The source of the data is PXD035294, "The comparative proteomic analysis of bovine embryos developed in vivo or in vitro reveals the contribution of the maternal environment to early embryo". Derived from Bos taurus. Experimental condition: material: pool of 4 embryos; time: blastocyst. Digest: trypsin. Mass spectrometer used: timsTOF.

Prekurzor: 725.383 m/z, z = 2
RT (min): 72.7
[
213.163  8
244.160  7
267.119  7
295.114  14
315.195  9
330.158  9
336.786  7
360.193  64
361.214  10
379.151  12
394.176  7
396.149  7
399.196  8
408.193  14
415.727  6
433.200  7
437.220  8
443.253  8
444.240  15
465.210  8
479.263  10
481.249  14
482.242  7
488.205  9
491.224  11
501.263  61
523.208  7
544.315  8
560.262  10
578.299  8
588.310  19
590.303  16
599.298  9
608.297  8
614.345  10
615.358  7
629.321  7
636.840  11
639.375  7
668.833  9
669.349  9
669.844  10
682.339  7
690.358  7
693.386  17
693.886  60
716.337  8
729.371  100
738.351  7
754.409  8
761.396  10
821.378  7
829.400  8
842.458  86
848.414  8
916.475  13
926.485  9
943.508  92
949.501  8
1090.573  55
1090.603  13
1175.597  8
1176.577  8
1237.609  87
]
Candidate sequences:
#1 IVM[+15.9949]FTIDIGEAPK, almost certain, 99%
Mods: oxidation on M3 | Calculated mass: 1448.7585 Da | Cleavages seen: 10 of 12 | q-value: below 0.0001 | Neutral mass: 1448.751 Da
Peak assignments:
- b2, 213.163
- y2, 244.160
- b3, 360.193
- int(VM[+15.9949]F), 394.176
- y4, 444.240
- y5, 501.263
- b5-H2O, 590.303
- b5, 608.297
- y6, 614.345
- y12-CH4SO++, 636.840
- y12++, 668.833
- precursor-CH4SO++, 693.386
- y7, 729.371
- y8, 842.458
- y9-NH3, 926.485
- y9, 943.508
- b8, 949.501
- y10, 1090.573
- y11, 1237.609